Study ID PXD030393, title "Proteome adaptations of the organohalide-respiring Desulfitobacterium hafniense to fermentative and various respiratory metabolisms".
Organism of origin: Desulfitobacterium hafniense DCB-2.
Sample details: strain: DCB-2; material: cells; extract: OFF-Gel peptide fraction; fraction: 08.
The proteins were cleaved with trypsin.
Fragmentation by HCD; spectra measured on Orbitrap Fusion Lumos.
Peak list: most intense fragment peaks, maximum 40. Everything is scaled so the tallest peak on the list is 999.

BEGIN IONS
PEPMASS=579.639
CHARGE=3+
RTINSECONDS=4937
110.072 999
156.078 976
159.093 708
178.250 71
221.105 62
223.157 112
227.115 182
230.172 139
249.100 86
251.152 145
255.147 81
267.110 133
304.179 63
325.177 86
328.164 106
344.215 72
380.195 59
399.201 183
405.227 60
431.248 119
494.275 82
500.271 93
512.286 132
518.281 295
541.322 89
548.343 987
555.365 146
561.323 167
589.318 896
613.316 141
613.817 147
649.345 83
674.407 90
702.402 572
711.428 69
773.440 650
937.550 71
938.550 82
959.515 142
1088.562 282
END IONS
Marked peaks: y1 = 156.078, y2 = 227.115, y3 = 328.164, y4 = 399.201, y5 = 512.286, y6 = 649.345, y6++ = 325.177, b1 = 344.215, b2 = 431.248, b3 = 518.281, b4 = 589.318, b5 = 702.402, b6 = 773.440, b7 = 959.515, b8 = 1088.562, b9++ = 613.316, y5-H2O = 494.275, b3-H2O = 500.271, a4 = 561.323, a5 = 674.407, internal HL-CO = 223.157, internal EH-H2O = 249.100, internal HL = 251.152, internal EH = 267.110, internal EHL = 380.195, imm(H) = 110.072, imm(W) = 159.093, intact tag = 230.172, b9++ isotope = 613.817
Match: [TMT6plex]-NSSALAWEHLATAH, 99%
PTMs: a TMT 6/10/11-plex tag on the N-terminus
Molecular formula: C74[13C]4H118N21[15N]O23
Theoretical neutral mass: 1735.8845 Da
Explained intensity: 82%
Bonds covered: 13 of 13
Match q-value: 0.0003
From protein: uroporphyrinogen-III C-methyltransferase (Dhaf_3353, B8G2M1)
Location: 153-166
Protein's organism: Desulfitobacterium hafniense
Termini: one end was not made by the enzyme
Order taken from the database: none